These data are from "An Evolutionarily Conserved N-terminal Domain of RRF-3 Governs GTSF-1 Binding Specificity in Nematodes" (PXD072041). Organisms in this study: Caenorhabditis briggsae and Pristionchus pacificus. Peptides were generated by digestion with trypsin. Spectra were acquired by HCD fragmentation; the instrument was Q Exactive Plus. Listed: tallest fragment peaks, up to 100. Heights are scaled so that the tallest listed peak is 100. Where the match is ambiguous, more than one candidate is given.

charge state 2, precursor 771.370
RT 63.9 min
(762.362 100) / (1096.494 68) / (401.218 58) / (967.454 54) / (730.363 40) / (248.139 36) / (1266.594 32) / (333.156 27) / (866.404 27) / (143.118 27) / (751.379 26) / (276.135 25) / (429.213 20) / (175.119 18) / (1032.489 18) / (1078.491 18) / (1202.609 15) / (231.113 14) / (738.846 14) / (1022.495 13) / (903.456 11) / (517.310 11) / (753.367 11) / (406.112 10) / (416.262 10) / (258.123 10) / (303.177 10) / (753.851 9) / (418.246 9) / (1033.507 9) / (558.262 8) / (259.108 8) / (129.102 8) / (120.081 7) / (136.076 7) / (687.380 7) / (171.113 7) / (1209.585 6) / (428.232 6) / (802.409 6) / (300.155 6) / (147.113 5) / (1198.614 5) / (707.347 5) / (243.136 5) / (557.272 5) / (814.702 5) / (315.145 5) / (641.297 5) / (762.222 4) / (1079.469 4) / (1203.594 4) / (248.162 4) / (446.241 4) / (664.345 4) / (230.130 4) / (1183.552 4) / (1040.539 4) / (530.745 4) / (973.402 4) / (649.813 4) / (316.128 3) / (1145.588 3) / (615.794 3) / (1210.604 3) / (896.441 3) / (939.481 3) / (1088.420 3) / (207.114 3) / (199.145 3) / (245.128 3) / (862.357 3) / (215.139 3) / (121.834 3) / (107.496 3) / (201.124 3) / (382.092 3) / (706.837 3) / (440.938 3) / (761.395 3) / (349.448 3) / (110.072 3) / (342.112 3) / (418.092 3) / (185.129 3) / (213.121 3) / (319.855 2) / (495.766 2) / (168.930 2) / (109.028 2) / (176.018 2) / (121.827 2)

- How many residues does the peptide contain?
  The peptide is 13 residues long.

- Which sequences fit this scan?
  QFGIETDSM[+15.9949]TLQR
How sure: very strong, 99%

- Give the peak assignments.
  y1 175.119
y2 303.177
y3 416.262
y4 517.310
y5 664.345
y6 751.379
y7 866.404
y8 967.454
y9 1096.494
y10 1209.585
y11 1266.594
b2 276.135
b3 333.156
b4 446.241
y6-CH4SO 687.380
y7-CH4SO 802.409
y8-CH4SO 903.456
y9-H2O 1078.491
y9-NH3 1079.469
y10-CH4SO 1145.588
y11-CH4SO 1202.609
b2-H2O 258.123
b2-NH3 259.108
b3-H2O 315.145
b3-NH3 316.128
b4-H2O 428.232
b4-NH3 429.213
b5-H2O 557.272
b5-NH3 558.262
a2 248.139
a4 418.246
parent-H2O 2+ 762.362
int(GI-CO) 143.118
int(GI) 171.113
int(TL) 215.139
int(IE) 243.136
int(GIE) 300.155
Imm-F 120.081

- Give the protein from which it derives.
  fructose-bisphosphatase (WBGene00275305, A0A2A6BGK7, Pristionchus pacificus), residues 7 to 19.

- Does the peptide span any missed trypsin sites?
  No, none.

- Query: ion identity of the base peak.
  The identity of the m/z 762.362 peak is parent-H2O 2+: the whole peptide after loss of water.

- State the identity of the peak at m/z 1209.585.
  Ion: y10. m/z: 1209.585. Corresponds to the last 10 residues (IETDSMTLQR), charge 1+.